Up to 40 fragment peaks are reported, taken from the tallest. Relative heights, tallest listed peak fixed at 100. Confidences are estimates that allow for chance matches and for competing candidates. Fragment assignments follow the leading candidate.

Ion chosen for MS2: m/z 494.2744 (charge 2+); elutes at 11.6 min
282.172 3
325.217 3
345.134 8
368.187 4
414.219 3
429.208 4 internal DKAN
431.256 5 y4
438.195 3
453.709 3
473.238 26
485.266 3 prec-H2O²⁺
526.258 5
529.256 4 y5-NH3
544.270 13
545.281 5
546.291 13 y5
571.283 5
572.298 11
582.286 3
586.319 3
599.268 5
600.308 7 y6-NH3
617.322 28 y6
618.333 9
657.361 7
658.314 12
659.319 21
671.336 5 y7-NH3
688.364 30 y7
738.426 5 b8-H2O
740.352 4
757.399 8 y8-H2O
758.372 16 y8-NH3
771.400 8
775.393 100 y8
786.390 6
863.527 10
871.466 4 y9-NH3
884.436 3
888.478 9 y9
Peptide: VLSAADKANV 0.99
Bonds covered: 6 of 9
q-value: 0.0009
Measured neutral mass: 986.534 Da
Residues whose order the peaks leave open: K7-V10

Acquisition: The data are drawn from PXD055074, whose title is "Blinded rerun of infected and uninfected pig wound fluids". Taxonomy: Sus scrofa domesticus. Recorded for this sample: material: wound fluid from dressing; time: 24 hours post infection (day 1); extract: endogenous peptides (30 kDa filtrate). Peptides were generated by digestion with trypsin. The mass spectrometer was timsTOF HT.